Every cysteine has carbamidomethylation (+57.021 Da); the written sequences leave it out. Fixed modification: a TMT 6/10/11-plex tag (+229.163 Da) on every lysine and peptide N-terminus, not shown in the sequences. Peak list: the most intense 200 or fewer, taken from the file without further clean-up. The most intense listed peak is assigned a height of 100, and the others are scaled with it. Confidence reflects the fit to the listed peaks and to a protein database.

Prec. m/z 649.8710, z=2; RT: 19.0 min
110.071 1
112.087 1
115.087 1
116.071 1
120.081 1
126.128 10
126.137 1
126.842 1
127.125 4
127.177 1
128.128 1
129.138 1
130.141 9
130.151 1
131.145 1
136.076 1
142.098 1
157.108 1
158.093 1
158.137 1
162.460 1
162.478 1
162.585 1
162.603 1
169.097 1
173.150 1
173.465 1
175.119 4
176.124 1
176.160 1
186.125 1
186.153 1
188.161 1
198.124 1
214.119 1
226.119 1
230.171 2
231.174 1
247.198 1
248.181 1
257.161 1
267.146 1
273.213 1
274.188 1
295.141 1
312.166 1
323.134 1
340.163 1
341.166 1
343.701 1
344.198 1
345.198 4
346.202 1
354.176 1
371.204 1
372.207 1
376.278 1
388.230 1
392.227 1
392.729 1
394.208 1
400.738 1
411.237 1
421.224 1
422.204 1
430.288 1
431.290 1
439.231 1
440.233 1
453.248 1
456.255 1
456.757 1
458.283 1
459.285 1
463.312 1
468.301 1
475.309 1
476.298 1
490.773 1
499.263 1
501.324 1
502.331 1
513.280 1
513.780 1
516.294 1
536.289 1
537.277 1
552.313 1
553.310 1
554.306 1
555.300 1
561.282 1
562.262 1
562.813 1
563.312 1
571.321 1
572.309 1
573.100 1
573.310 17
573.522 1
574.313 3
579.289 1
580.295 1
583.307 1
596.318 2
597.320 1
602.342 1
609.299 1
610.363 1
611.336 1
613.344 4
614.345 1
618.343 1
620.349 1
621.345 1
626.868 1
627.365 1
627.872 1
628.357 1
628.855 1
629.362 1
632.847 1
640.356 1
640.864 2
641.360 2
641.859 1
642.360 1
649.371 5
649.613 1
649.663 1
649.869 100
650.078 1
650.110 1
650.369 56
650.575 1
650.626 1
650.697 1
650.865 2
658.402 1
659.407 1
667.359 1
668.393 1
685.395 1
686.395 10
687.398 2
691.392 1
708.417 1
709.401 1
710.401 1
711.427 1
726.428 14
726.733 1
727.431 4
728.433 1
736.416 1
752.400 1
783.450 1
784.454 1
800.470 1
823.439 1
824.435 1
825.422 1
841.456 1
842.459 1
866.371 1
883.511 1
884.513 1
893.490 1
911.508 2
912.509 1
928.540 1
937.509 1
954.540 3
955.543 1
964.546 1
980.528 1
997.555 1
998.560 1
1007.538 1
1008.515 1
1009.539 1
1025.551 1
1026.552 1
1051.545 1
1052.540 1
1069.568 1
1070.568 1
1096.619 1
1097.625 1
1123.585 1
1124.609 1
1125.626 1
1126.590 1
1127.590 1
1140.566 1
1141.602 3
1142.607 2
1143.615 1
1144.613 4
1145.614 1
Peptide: DLDLPQNVR
Confidence: 99%
Modifications: only the fixed ones | Formula: C53[13C]4H96N15[15N]O18 | Monoisotopic mass: 1297.7193 Da | Explained intensity: 87% | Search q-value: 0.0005 | Taxon: Chlamydomonas reinhardtii | Neutral mass: 1297.727 Da
What each peak is: 112.09 Imm-R-NH3; 126.13 tag reporter; 126.14 tag reporter; 127.13 tag reporter; 128.13 tag reporter; 129.14 tag reporter; 130.14 tag reporter; 131.15 tag reporter; 157.11 y1-H2O; 158.09 y1-NH3; 175.12 y1; 176.12 y1 13C; 186.13 internal-NV-CO; 198.12 internal-PQ-CO; 214.12 internal-NV; 226.12 internal-PQ; 230.17 tag ion; 231.17 tag ion 13C; 257.16 y2-NH3; 274.19 y2; 340.16 internal-PQN; 341.17 internal-PQN 13C; 345.20 b1; 346.20 b1 13C; 371.20 y3-NH3; 372.21 y3-NH3 13C; 388.23 y3; 430.29 a2; 431.29 a2 13C; 439.23 internal-PQNV; 440.23 internal-PQNV 13C; 453.25 internal-LPQN; 458.28 b2; 459.29 b2 13C; 499.26 y4-NH3; 516.29 y4; 555.30 b3-H2O; 573.31 b3; 574.31 b3 13C; 596.32 y5-NH3; 597.32 y5-NH3 13C; 613.34 y5; 614.35 y5 13C; 640.86 prec-H2O++; 641.36 prec-NH3++; 641.86 prec-NH3++ 13C; 642.36 prec-NH3++ 13C2; 649.87 prec++; 650.37 prec++ 13C; 658.40 a4; 659.41 a4 13C; 686.40 b4; 687.40 b4 13C; 709.40 y6-NH3; 710.40 y6-NH3 13C; 726.43 y6; 727.43 y6 13C; 728.43 y6 13C2; 783.45 b5; 784.45 b5 13C; 823.44 y7-H2O; 824.44 y7-NH3; 841.46 y7; 842.46 y7 13C; 883.51 a6; 884.51 a6 13C; 893.49 b6-H2O; 911.51 b6; 912.51 b6 13C; 937.51 y8-NH3; 954.54 y8; 955.54 y8 13C; 997.56 a7; 998.56 a7 13C; 1007.54 b7-H2O; 1008.52 b7-NH3; 1025.55 b7; 1026.55 b7 13C; 1096.62 a8; 1097.63 a8 13C; 1124.61 b8

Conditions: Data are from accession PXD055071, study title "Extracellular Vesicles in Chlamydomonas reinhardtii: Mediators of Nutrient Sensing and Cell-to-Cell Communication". The sample is from Chlamydomonas reinhardtii. Sample conditions: material: extracellular vesicles from culture medium. The protein sample was treated with trypsin for digestion. Mass spectrometer: Orbitrap Fusion. Fragmentation method: HCD.